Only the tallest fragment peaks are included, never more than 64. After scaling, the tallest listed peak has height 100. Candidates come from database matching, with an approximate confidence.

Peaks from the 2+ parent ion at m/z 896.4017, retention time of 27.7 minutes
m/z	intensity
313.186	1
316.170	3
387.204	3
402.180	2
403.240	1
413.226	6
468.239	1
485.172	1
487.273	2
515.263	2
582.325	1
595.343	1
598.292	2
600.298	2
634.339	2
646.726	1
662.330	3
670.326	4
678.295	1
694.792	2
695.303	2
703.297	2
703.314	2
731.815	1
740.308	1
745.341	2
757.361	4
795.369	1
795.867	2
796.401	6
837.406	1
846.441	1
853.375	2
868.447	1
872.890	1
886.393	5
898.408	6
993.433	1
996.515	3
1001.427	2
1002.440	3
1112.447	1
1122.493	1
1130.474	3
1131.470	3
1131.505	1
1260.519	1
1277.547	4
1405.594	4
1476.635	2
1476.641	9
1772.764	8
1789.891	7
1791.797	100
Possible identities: {"AMIAQFEDESAADHTR": "very strong, 99%"}
Modified residues: none
Formula: C74H114N22O28S
Precursor error: -0.3 ppm
Explained intensity: 69%
Source protein: N-acetyl-gamma-glutamyl-phosphate reductase (argC, B8H555)
Residues whose order the peaks leave open: A1-M2, A11-D13, H14-R16
Peak assignments:
1791.80 → precursor+
413.23 → y3+
886.39 → y8+
1277.55 → y11+
670.33 → y6+
757.36 → y7+
1405.59 → y12+
316.17 → b3+
387.20 → b4+
662.33 → b6+
1131.47 → y10+ 13C
1130.47 → y10+
1001.43 → y9+
795.87 → y14++ 13C
694.79 → y12-NH3++
515.26 → b5+
634.34 → a6+
487.27 → a5+
1476.64 → y13+
703.30 → y12++
795.37 → y14++
313.19 → internal IAQ
1122.49 → b10+
1260.52 → y11-NH3+
1112.45 → y10-H2O+

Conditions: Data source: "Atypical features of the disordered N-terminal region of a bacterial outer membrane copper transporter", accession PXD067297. Sample organism: Caulobacter vibrioides NA1000. Experimental condition: strain: NA1000; medium: PYE. For digestion, trypsin was used. These spectra were measured on timsTOF Pro.